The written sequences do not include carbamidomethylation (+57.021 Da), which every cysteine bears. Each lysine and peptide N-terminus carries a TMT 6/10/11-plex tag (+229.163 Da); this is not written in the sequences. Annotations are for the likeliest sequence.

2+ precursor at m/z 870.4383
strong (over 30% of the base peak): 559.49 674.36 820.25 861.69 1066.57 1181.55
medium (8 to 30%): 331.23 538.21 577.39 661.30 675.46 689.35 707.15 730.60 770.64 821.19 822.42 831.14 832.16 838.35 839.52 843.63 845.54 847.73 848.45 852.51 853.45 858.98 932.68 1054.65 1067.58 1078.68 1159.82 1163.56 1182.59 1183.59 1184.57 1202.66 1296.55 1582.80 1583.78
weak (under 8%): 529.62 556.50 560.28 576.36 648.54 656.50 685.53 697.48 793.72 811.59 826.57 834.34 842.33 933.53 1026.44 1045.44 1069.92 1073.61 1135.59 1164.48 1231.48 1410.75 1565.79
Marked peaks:
* 538.21 = y4
* 1066.57 = y9
* 1181.55 = y10 +N(deam)
* 1296.55 = y11 +D
* 331.23 = b1 +T
* 559.49 = b3 +LD
* 674.36 = b4 +N(deam)
* 1073.61 = b8
* 1202.66 = b9 +E
* 1565.79 = b12 +AYE
* 1163.56 = y10-H2O
* 656.50 = b4-H2O
* 861.69 = precursor-H2O++
* 675.46 = b4 isotope
* 1067.58 = y9 isotope
* 1182.59 = y10 isotope
Best match: TLDN(deam)NLATEAYER
Confidence: almost certain, 99%
Mods: deamidation on N4
Monoisotopic mass: 1738.8576 Da
Error: +2.5 ppm
Cleavages seen: 7 of 12
Protein match: Serine/threonine-protein kinase MRCK alpha (CDC42BPA, Q5VT25)
Location: 434-446
Order not shown by the fragments: N5-T8, A10-E12

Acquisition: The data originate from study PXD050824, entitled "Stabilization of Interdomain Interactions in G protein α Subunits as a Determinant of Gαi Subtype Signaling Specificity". The sample originates from Homo sapiens. Proximity-labeling proteomics compared the interaction partners of the closely related G protein subunits Gαi1 and Gαi2 to explain why Gαi1 engages targets such as PDZ-RhoGEF more strongly. Labeled proteins were digested on bead, multiplexed with TMT 11-plex and fractionated, so each run mixes all conditions. Enzymatic digestion was performed using trypsin. The instrument in this experiment was Orbitrap Fusion; ions were fragmented by CID. Fragments were measured at unit resolution, so match them within 0.5 m/z.